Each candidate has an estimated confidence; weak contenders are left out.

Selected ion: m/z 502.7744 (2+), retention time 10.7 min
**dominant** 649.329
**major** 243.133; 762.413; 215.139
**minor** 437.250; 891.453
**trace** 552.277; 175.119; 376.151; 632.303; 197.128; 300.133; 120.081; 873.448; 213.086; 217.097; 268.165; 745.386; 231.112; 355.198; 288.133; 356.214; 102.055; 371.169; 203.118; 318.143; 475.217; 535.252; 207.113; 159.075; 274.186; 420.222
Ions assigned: 102.055 -> imm. E, 175.119 -> y1, 213.086 -> PD internal, 215.139 -> a2, 243.133 -> b2, 274.186 -> y2, 356.214 -> b3, 376.151 -> PDY internal, 420.222 -> y3-NH3, 437.250 -> y3, 475.217 -> PDYV internal, 535.252 -> y4-NH3, 552.277 -> y4, 632.303 -> y5-NH3, 649.329 -> y5, 745.386 -> y6-NH3, 762.413 -> y6, 873.448 -> y7-H2O, 891.453 -> y7
Matches:
1. LELPDYVR - 0.99
Chemical formula: C46H73N11O14
Explained intensity: 92%
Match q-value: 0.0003
Measured neutral mass: 1003.534 Da
Order not fixed by the main ion series: none

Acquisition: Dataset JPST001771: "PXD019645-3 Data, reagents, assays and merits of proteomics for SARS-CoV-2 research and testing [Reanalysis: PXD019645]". Experimental condition: material: cells. Protease used: trypsin. Measurements were performed with Orbitrap Fusion Lumos as the instrument.